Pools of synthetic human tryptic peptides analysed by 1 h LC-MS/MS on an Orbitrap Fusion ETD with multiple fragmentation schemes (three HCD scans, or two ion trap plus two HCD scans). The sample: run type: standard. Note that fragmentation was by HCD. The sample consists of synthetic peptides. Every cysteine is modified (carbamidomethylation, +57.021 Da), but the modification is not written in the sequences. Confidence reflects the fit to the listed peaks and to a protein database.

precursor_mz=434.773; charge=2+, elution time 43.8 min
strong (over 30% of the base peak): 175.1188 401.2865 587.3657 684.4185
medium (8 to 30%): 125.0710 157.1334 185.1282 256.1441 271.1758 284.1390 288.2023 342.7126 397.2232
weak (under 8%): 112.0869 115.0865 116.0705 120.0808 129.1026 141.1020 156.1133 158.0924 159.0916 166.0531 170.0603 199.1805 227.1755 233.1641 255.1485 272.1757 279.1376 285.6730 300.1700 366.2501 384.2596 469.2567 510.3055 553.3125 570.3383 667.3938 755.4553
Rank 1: LAPWLLR, probability 99%
PTMs: none
Formula: C43H69N11O8
Calculated mass: 867.5331 Da
Bond coverage: 6 of 6
Neutral mass: 867.531 Da
Order not shown by the fragments: none
Matched peaks:
mz,ion
175.1188,y1 +R
288.2023,y2 +L
401.2865,y3 +L
587.3657,y4 +W
684.4185,y5 +P
342.7126,y5++
755.4553,y6 +A
185.1282,b2 +LA
158.0924,y1-NH3
271.1758,y2-NH3
384.2596,y3-NH3
570.3383,y4-NH3
285.6730,y4-NH3++
667.3938,y5-NH3
157.1334,a2
199.1805,internal LL-CO
227.1755,internal LL
256.1441,internal PW-CO
272.1757,internal WL-CO
284.1390,internal PW
300.1700,internal WL
397.2232,internal PWL
510.3055,internal PWLL
112.0869,Imm-R-NH3
159.0916,Imm-W